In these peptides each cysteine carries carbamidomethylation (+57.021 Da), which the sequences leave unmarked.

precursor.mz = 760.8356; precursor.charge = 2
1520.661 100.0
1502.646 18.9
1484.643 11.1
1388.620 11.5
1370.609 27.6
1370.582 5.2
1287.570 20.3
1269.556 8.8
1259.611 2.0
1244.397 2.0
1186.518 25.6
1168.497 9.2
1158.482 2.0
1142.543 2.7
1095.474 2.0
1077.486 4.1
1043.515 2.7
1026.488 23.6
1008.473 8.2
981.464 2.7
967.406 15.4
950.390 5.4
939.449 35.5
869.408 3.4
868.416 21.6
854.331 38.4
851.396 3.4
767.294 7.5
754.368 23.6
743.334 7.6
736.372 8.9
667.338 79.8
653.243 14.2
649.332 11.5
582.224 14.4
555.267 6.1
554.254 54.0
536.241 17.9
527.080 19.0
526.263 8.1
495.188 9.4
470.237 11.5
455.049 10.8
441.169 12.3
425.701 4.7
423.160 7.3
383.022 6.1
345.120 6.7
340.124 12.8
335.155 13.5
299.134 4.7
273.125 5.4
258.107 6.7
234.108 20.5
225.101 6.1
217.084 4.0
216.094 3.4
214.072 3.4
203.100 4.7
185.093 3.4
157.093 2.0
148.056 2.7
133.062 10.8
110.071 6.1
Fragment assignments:
- 133.062: y1 +N
- 234.108: y2 +T
- 335.155: y3 +T
- 495.188: y4 +C
- 582.224: y5 +S
- 767.294: y7 +NA
- 854.331: y8 +S
- 967.406: y9 +I
- 225.101: b2 +HS
- 340.124: b3 +D
- 441.169: b4 +T
- 554.254: b5 +I
- 667.338: b6 +I
- 754.368: b7 +S
- 868.416: b8 +N
- 939.449: b9 +A
- 470.237: b9++
- 1026.488: b10 +S
- 1186.518: b11 +C
- 1287.570: b12 +T
- 1388.620: b13 +T
- 216.094: y2-H2O
- 217.084: y2-NH3
- 950.390: y9-NH3
- 423.160: b4-H2O
- 536.241: b5-H2O
- 649.332: b6-H2O
- 736.372: b7-H2O
- 851.396: b8-NH3
- 425.701: b8-H2O++
- 1008.473: b10-H2O
- 1168.497: b11-H2O
- 1269.556: b12-H2O
- 1370.609: b13-H2O
- 526.263: a5
- 1520.661: parent
- 110.071: imm H
Interpretation: HSDTIISNASCTTN
Confidence: 99%
PTMs: only the fixed ones | Mass error: -0.4 ppm | Explained intensity: 81% | Bond coverage: 12 of 13 | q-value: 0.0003 | Cleavage: one end was not made by the enzyme | Order not fixed by the main ion series: H1-S2

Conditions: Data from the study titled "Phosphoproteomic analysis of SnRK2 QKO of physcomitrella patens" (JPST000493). Conditions of this sample: organism: Physcomitrella patens. Digest: trypsin. Data acquired on TripleTOF 5600.